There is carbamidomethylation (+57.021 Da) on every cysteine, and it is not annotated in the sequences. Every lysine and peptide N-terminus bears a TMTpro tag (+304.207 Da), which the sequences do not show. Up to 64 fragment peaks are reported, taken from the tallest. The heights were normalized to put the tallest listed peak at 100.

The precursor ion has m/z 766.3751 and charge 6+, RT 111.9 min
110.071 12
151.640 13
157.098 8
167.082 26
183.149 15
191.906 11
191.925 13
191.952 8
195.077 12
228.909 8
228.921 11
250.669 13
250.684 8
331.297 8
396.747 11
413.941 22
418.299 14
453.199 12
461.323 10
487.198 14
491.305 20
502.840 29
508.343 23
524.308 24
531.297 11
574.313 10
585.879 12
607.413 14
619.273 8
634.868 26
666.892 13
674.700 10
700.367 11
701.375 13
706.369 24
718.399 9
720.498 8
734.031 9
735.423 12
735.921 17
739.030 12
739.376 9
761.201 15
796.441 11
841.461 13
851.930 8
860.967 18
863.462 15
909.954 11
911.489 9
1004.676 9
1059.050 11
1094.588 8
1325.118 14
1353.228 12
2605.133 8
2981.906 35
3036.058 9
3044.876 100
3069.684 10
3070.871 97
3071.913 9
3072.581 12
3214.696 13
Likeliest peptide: IAKT[Phospho]PS[Phospho]PPEEPSPLPS[Phospho]PTAS[Phospho]PNHTLAPASPAPVRPR
Estimated confidence: about even
Lower-ranked matches: IAKT[Phospho]PS[Phospho]PPEEPS[Phospho]PLPSPTAS[Phospho]PNHTLAPASPAPVRPR (less likely); IAKT[Phospho]PS[Phospho]PPEEPS[Phospho]PLPS[Phospho]PTASPNHTLAPASPAPVRPR (less likely); IAKT[Phospho]PS[Phospho]PPEEPSPLPS[Phospho]PT[Phospho]ASPNHTLAPASPAPVRPR (less likely)
Precursor neutral mass: 4592.207 Da
Fragment matches under the best match: 396.747 y7^2+ | 524.308 y10^2+ | 666.892 y13^2+ | 735.423 y14^2+ | 1059.050 y20^2+ | 706.369 y20^3+ | 418.299 b1 | 461.323 b3^2+ | 909.954 b10^2+ | 1004.676 b4-H3PO4 | 502.840 b4-H3PO4^2+ | 634.868 b6-H3PO4^2+ | 796.441 b9-H3PO4^2+ | 860.967 b10-H3PO4^2+ | 453.199 internal PPEE | 110.071 Imm-H | 735.921 y14^2+ isotope

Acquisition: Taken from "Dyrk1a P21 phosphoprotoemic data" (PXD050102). The sample material stems from Mus musculus. The sample: material: whole brain; time: postnatal day 21; extract: phosphopeptide immunoaffinity enrichment. For digestion, trypsin was used. The mass spectrometer used was Orbitrap Fusion, with HCD as the fragmentation method.